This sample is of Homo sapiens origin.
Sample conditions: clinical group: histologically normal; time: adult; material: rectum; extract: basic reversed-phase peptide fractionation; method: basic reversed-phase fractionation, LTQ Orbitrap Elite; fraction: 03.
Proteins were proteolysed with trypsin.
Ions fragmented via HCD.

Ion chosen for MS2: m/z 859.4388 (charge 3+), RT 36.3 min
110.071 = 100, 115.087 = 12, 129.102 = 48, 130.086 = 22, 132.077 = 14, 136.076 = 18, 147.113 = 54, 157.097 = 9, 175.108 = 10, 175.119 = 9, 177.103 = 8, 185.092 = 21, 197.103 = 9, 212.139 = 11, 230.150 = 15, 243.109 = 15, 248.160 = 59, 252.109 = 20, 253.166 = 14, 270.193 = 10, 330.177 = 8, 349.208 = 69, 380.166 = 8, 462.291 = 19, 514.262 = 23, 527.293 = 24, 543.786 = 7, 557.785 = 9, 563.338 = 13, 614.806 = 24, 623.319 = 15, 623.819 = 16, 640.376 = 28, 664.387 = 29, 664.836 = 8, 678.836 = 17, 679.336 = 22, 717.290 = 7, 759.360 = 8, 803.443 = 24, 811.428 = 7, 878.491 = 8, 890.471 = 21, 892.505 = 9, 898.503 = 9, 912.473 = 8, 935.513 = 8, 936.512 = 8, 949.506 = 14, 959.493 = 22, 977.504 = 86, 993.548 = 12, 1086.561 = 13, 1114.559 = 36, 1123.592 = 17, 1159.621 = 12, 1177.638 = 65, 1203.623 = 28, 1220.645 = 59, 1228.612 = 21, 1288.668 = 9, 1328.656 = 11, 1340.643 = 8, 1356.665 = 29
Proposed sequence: LRQEIYSSHNQPSTGGR(+0.98)TTITTK
Match probability: 0.99
PTMs: citrullination on R17 | Formula: C108H178N34O39 | Explained intensity: 78% | Bond coverage: 18 of 22 | Protein's organism: Homo sapiens | Precursor neutral mass: 2575.295 Da | Order not fixed by the main ion series: L1-R2, Q3-E4, S13-T14, G16-R17
Labelled peaks: 110.071 -> imm H, 129.102 -> y1-H2O, 130.086 -> y1-NH3, 136.076 -> imm Y, 147.113 -> y1, 157.097 -> int. PS-CO, 175.108 -> y3^2, 185.092 -> int. PS, 230.150 -> y2-H2O, 243.109 -> int. NQ, 248.160 -> y2, 252.109 -> int. HN, 253.166 -> b2-NH3, 270.193 -> b2, 349.208 -> y3, 380.166 -> int. HNQ, 462.291 -> y4, 527.293 -> b4, 557.785 -> b9^2, 563.338 -> y5, 614.806 -> b10^2, 640.376 -> b5, 664.387 -> y6, 678.836 -> b11^2, 679.336 -> b11^2 13C, 803.443 -> b6, 878.491 -> y8, 890.471 -> b7, 935.513 -> y9, 936.512 -> y9 13C, 949.506 -> a8, 959.493 -> b8-H2O, 977.504 -> b8, 1086.561 -> a9, 1114.559 -> b9, 1123.592 -> y11, 1203.623 -> y12-NH3, 1220.645 -> y12, 1228.612 -> b10, 1356.665 -> b11